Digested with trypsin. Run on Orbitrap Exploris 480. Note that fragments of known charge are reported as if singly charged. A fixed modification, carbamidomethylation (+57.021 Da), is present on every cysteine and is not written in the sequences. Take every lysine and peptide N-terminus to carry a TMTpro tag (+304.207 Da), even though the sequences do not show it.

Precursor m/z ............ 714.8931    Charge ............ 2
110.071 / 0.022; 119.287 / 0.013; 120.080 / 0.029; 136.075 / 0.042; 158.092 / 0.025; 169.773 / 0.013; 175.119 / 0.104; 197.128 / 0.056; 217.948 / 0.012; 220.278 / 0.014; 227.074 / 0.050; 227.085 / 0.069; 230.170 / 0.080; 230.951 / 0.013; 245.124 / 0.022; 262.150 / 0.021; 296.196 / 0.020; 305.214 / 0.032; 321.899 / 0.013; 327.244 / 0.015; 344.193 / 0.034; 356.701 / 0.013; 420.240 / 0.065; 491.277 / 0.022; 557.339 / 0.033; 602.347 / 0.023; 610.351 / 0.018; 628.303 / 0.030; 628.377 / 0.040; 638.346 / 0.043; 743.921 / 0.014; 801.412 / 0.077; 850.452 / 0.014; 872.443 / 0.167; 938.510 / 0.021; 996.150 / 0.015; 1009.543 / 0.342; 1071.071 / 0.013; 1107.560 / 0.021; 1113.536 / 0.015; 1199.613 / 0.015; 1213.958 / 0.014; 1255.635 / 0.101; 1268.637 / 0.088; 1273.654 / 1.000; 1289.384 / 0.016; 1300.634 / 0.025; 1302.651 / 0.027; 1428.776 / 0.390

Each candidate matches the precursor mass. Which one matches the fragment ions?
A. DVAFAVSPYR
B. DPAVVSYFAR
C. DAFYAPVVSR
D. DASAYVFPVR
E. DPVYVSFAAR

C. Ion matches (b and y): 3 for A, 3 for B, 11 for C, 5 for D and 3 for E.

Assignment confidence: high, 99%
Labelled peaks:
- immonium F, 120.080
- immonium Y, 136.075
- y1-NH3, 158.092
- y1, 175.119
- y2-NH3, 245.124
- y2, 262.150
- internal PVV, 296.196
- cleaved tag, 305.214
- y3-NH3, 344.193
- b1, 420.240
- b2, 491.277
- y5, 557.339
- a3, 610.351
- y6, 628.377
- b3, 638.346
- b4, 801.412
- b5, 872.443
- y8, 938.510
- y9, 1009.543
- precursor, 1428.776